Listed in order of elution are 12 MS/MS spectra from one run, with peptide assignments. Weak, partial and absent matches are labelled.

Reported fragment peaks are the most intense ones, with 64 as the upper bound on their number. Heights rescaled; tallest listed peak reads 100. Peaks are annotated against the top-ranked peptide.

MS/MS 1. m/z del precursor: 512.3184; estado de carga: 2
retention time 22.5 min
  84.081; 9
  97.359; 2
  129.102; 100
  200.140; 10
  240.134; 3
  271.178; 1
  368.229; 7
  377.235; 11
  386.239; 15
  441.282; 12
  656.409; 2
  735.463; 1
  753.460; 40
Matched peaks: 129.10 y1-H2O, 753.46 y8, 386.24 y4, 441.28 y9^2, 377.24 y8^2, 200.14 y2-H2O, 84.08 K-NH3 immonium, 368.23 b4, 240.13 internal-PAA, 656.41 y7, 271.18 b3
Potential peptides:
* AAKPAAKPAAK, 99%
Monoisotopic mass: 1022.6237 Da
Explained intensity: 99%
Bonds covered: 4 of 10
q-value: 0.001
Protein match: Transcriptional regulatory protein AlgP (algP, Q88RD8)
Species: Pseudomonas putida

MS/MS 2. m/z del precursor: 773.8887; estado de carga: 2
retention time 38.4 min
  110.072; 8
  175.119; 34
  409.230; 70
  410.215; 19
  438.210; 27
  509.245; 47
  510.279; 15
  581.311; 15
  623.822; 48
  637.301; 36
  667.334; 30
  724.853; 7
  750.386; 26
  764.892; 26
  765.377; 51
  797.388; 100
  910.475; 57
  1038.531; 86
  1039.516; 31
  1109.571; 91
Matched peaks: 797.39 y7, 1109.57 y10, 1038.53 y9, 409.23 y3, 910.48 y8, 765.38 prec-NH3^2, 623.82 y11^2, 509.25 b5, 637.30 b6, 175.12 y1, 667.33 y12^2, 438.21 b4, 750.39 b7, 764.89 prec-H2O^2, 410.22 b8-H2O^2, 510.28 y4, 581.31 y5, 110.07 H immonium
Potential peptides:
* VNSHAQISEATPHR, 99%
Monoisotopic mass: 1545.7648 Da
Explained intensity: 95%
Bonds covered: 10 of 13
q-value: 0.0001
Protein match: Flagellar secretion chaperone FliS (fliS, Q88ES8)
Location: 13-26
Species: Pseudomonas putida

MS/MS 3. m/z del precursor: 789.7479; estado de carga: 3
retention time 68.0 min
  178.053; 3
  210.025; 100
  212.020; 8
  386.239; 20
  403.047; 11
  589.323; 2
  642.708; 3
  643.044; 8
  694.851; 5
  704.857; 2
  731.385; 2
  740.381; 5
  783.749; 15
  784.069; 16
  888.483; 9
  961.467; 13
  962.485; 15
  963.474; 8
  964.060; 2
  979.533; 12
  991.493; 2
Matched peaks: 386.24 y4, 784.07 prec-NH3^3, 783.75 prec-H2O^3, 979.53 b9, 888.48 y9, 694.85 y15^2, 740.38 b15^2, 991.49 b20^2, 589.32 b11^2, 704.86 b14^2, 731.39 b15-H2O^2
Potential peptides:
* SSIGHIRDLPTSGSASASKEPAAK, 60%

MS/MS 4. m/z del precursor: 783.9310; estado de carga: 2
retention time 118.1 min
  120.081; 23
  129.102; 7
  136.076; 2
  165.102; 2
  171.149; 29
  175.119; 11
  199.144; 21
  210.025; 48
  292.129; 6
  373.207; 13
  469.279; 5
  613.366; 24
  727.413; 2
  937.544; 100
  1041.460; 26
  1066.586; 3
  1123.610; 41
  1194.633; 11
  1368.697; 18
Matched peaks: 937.54 y8, 1123.61 y10, 171.15 a2, 613.37 y5, 199.14 b2, 1368.70 y13, 373.21 b4, 175.12 y1, 1194.63 y11, 469.28 y8^2, 1066.59 y9, 727.41 y6
Potential peptides:
* VVSSAGEPLNPEVIR, 99%
Monoisotopic mass: 1565.8413 Da
Explained intensity: 71%
Bonds covered: 8 of 14
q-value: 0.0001
Protein match: Acyl-CoA synthetase (PP_2213, Q88KS6)
Location: 317-331
Species: Pseudomonas putida

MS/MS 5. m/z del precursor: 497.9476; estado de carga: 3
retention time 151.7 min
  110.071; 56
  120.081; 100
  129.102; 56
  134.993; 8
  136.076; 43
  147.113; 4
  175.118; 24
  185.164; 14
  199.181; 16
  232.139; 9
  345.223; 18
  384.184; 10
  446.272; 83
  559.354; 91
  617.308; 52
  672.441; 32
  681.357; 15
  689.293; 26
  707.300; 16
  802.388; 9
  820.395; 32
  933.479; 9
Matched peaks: 559.35 y5, 446.27 y4, 110.07 H immonium, 820.40 b8, 672.44 y6, 689.29 b7-H2O, 175.12 y1, 345.22 y3, 707.30 b7, 232.14 y2, 802.39 b8-H2O, 933.48 b9
Potential peptides:
* AHPQDASLLLTLGR, 99%
Monoisotopic mass: 1490.8205 Da
Explained intensity: 56%
Bonds covered: 7 of 13
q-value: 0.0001
Protein match: Heme biosynthesis protein (PP_0189, Q88RE2)
Location: 329-342
Species: Pseudomonas putida

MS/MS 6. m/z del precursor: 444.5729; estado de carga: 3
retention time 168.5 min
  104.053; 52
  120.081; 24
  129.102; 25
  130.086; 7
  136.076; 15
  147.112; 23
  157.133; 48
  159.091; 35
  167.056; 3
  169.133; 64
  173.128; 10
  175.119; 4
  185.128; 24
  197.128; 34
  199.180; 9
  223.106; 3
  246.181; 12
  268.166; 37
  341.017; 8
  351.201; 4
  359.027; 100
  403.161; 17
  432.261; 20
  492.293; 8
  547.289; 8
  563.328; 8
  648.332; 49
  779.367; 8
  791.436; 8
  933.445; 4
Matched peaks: 169.13 internal-PV-CO, 104.05 M immonium, 648.33 y5, 157.13 a2, 268.17 internal-APV, 159.09 W immonium, 197.13 internal-PV, 129.10 y1-H2O, 185.13 b2, 147.11 y1, 432.26 y3, 403.16 internal-TDW, 246.18 y2, 547.29 y4, 779.37 y6, 130.09 y1-NH3, 933.45 y8-H2O
Potential peptides:
* IAPVATMTDWVK, 99%
Monoisotopic mass: 1330.6955 Da
Explained intensity: 70%
Bonds covered: 7 of 11
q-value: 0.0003
Protein match: Recombination-associated protein RdgC (rdgC, Q88M72)
Location: 170-181
Species: Pseudomonas putida

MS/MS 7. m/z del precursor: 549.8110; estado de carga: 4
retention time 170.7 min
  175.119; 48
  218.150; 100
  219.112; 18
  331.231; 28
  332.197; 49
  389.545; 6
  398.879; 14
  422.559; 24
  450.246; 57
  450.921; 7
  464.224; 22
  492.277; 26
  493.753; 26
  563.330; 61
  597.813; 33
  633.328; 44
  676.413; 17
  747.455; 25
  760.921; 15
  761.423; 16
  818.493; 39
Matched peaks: 563.33 y4, 450.25 y3, 175.12 y1, 633.33 b12^2, 818.49 y7, 597.81 b11^2, 747.46 y6, 422.56 b12^3, 676.41 y5, 761.42 b15^2 13C, 760.92 b15^2, 398.88 b11^3
Potential peptides:
* RVLDSAGEKTHALAALLFQR, 90%
Monoisotopic mass: 2195.2175 Da
Explained intensity: 58%
Bonds covered: 8 of 19
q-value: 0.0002
Protein match: Universal stress protein family (PP_2648, Q88JK1)
Location: 80-99
Species: Pseudomonas putida

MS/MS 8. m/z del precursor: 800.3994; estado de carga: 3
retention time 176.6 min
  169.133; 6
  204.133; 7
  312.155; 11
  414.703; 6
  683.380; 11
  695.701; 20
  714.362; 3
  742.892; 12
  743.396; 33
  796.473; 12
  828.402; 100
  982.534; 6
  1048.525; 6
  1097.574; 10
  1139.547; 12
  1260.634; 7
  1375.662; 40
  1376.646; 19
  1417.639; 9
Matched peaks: 828.40 b7, 1375.66 y11, 1139.55 b10, 796.47 y7, 312.16 internal-PVD, 683.38 y6, 1097.57 y9, 1417.64 b12, 1260.63 y10, 982.53 y8, 414.70 b7^2, 714.36 b6
Potential peptides:
* RPIDMTNPVDYDWLQSHIAK, 90%
Monoisotopic mass: 2398.1740 Da
Explained intensity: 69%
Bonds covered: 8 of 19
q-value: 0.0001
Protein match: Uncharacterized protein (PP_5488, A0A140FW42)
Location: 197-216
Species: Pseudomonas putida

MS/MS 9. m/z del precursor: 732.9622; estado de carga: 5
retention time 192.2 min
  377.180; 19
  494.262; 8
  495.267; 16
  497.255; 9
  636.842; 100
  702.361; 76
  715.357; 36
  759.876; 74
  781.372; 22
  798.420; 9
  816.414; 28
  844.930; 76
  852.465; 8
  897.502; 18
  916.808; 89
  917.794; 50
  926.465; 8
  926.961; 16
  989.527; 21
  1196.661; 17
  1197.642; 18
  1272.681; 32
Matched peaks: 636.84 y11^2, 916.81 y24^3, 702.36 y12^2, 844.93 y15^2, 759.88 y13^2, 1272.68 y11, 816.41 y14^2, 989.53 y8, 377.18 b3, 495.27 y8^2, 926.96 y16^2 13C, 497.26 y4, 926.47 y16^2, 852.47 y7
Potential peptides:
* NVYFC(cam)SAAPAVRYPNVYGIDMPSVHELIAHNR, 90%
Monoisotopic mass: 3659.7766 Da
Explained intensity: 76%
Bonds covered: 11 of 31
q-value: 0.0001
Protein match: Amidophosphoribosyltransferase (purF, Q88LD5)
Location: 388-419
Species: Pseudomonas putida

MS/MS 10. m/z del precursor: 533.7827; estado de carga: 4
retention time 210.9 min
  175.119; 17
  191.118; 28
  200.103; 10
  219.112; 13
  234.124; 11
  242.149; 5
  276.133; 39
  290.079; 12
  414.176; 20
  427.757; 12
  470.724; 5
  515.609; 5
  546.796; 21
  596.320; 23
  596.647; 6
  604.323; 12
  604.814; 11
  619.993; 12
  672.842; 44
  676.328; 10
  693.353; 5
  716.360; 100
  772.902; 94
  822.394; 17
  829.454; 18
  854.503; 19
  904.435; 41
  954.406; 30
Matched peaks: 716.36 y12^2, 772.90 y13^2, 672.84 y11^2, 276.13 b3, 191.12 internal-AF-CO, 546.80 y9^2, 829.45 y14^2, 175.12 y1, 219.11 internal-AF, 604.32 y10^2, 200.10 internal-AGA, 242.15 internal-GAI, 515.61 y13^3
Potential peptides:
* GAFAGAILSHDFVEAALMRR, 90%
Monoisotopic mass: 2131.0997 Da
Explained intensity: 63%
Bonds covered: 8 of 19
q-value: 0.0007
Protein match: Glucans biosynthesis glucosyltransferase H (opgH, Q88D04)
Location: 441-460
Species: Pseudomonas putida

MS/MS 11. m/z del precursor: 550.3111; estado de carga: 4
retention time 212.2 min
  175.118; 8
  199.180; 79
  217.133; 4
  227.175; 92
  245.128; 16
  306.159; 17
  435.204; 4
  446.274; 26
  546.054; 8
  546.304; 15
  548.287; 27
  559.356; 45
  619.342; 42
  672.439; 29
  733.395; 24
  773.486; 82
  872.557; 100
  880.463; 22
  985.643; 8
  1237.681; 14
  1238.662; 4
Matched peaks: 619.34 y10^2, 548.29 y4, 446.27 internal-IFGK, 733.40 y6, 880.46 y7, 306.16 y2, 546.30 prec-NH3^4 13C, 1237.68 y10, 175.12 y1, 546.05 prec-NH3^4, 435.20 y3
Potential peptides:
* KMALELFKPFIFGKLEMR, 90%
Monoisotopic mass: 2197.2156 Da
Explained intensity: 31%
Bonds covered: 7 of 17
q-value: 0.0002
Protein match: DNA-directed RNA polymerase subunit beta' (rpoC, Q88QP1)
Location: 371-388
Species: Pseudomonas putida

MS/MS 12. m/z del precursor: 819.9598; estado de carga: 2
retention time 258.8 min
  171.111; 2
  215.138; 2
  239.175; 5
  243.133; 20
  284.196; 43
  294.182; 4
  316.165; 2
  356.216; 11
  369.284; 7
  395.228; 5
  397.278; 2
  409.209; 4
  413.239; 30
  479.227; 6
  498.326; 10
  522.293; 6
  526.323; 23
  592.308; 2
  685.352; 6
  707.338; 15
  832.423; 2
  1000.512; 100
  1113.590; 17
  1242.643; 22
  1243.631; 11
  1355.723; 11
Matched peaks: 1000.51 y8, 284.20 b3, 413.24 internal-GIIE, 526.32 b5, 1242.64 y10, 243.13 internal-IE, 1113.59 y9, 707.34 internal-PAFYLD, 1355.72 y11, 356.22 internal-IIE, 498.33 a5, 369.28 a4, 522.29 y4, 685.35 y5, 479.23 internal-PAFY, 294.18 y2, 409.21 y3, 215.14 internal-IE-CO, 316.17 internal-PAF, 397.28 b4, 832.42 y6, 592.31 internal-PAFYL, 171.11 b2
Potential peptides:
* LGIIEIPAFYLDFK, 99%
Monoisotopic mass: 1637.9069 Da
Explained intensity: 94%
Bonds covered: 10 of 13
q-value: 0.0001
Protein match: Tail-specific protease prc (prc, Q88M55)
Location: 377-390
Species: Pseudomonas putida

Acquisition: The sample derives from Pseudomonas putida KT2440. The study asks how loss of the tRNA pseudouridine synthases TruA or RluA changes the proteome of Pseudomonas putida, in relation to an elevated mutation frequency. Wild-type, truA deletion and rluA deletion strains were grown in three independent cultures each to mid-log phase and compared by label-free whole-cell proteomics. Conditions of this sample: strain: PaW85 (KT2440 isogenic); material: whole cells; genotype: truA deletion; medium: M9 glucose + casamino acids; time: mid-log phase. Proteins were subjected to digestion with trypsin. The peptides were measured on LTQ Orbitrap XL.